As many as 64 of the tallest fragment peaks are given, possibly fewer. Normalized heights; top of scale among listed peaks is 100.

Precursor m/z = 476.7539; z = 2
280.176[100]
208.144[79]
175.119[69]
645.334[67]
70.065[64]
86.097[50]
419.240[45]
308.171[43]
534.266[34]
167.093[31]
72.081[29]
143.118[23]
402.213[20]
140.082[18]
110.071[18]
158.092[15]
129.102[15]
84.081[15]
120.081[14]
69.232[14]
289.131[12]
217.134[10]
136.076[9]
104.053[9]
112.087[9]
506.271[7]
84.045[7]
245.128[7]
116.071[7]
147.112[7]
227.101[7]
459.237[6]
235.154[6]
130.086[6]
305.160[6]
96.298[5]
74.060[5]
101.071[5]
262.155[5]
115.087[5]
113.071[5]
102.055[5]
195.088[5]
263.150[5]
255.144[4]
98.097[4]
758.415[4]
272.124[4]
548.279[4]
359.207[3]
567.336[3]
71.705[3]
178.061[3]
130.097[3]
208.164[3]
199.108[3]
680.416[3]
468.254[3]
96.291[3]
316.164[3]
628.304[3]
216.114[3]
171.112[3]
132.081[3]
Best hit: H[+57.0215]LPEPFR
Reliability: 45%
Other candidates: [+57.0215]-HLPEPFR - 45%
Same sequence; the site is what is uncertain.
Protein: Tryptophanase (tnaA, Q8XB34) | Protein's organism: Escherichia coli
Marked peaks under the best match:
* 175.119 = y1 +R
* 419.240 = y3 +PF
* 548.279 = y4 +E
* 645.334 = y5 +P
* 758.415 = y6 +L
* 308.171 = b2 +H[+57.0215]L
* 534.266 = b4 +PE
* 316.164 = b5++ +P
* 158.092 = y1-NH3
* 305.160 = y2-NH3
* 402.213 = y3-NH3
* 628.304 = y5-NH3
* 167.093 = a1
* 280.176 = a2
* 506.271 = a4
* 199.108 = internal PE-CO
* 217.134 = internal PF-CO
* 227.101 = internal PE
* 245.128 = internal PF
* 70.065 = immonium P
* 84.045 = immonium E-H2O
* 86.097 = immonium L/I
* 102.055 = immonium E
* 110.071 = immonium H
* 112.087 = immonium R-NH3
* 120.081 = immonium F

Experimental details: Derived from Escherichia coli. The digestion used trypsin. Measured on Q Exactive (HCD).